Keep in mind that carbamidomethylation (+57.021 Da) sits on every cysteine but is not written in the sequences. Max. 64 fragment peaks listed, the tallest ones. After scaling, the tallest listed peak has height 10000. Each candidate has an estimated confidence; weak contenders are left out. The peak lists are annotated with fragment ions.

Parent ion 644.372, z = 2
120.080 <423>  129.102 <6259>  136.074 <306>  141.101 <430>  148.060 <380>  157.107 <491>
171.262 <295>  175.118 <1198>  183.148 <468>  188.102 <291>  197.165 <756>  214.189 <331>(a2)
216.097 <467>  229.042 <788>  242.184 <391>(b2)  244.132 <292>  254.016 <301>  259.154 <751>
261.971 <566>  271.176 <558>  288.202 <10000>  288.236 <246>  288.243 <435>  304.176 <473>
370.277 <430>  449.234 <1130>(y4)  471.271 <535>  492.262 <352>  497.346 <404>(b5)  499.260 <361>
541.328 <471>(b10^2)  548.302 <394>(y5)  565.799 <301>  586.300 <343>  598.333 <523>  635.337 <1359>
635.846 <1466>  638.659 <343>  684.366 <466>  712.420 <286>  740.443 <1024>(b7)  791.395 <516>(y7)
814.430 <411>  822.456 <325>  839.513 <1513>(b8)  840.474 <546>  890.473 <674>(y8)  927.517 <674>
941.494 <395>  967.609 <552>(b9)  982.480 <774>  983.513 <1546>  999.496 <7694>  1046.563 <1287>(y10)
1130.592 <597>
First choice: KIGVVGWVKNTS [99%]
Modified residues: none | Elemental formula: C59H98N16O16 | Calculated mass: 1286.7347 Da | Share of listed intensity explained: 16% | Bond coverage: 7 of 11 | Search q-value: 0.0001 | Protein's organism: Homo sapiens | Residues whose order the peaks leave open: K1-I2, G3-V4, G6-W7, T11-S12

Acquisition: The material is from Homo sapiens. Enzymatic digestion was performed using Lys-N. For these measurements the instrument was Orbitrap Eclipse and fragmentation was done by HCD.